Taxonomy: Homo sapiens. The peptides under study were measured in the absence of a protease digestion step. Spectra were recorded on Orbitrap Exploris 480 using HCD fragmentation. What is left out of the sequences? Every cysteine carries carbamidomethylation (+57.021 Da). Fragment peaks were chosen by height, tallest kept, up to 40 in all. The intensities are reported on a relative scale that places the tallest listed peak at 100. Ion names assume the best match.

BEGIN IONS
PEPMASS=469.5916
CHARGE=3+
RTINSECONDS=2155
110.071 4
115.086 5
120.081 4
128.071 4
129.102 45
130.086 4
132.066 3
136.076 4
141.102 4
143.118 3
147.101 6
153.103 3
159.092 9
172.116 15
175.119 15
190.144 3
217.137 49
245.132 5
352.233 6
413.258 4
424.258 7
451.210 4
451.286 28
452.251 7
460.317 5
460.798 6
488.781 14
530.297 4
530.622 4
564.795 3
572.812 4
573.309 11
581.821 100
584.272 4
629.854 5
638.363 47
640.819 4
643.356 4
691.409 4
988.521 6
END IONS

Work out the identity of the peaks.
581.821 y9^2, 217.137 a2, 638.363 y10^2, 175.119 y1, 488.781 y8^2, 573.309 y9-NH3^2, 159.092 immonium W, 424.258 y7^2, 629.854 y10-NH3^2, 245.132 b2, 572.812 y9-H2O^2, 691.409 y6

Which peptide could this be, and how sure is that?
* MLWERLSSTKR (confidence 0.99)

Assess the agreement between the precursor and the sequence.
The theoretical m/z is 469.5906, which gives an error of +2.1 ppm.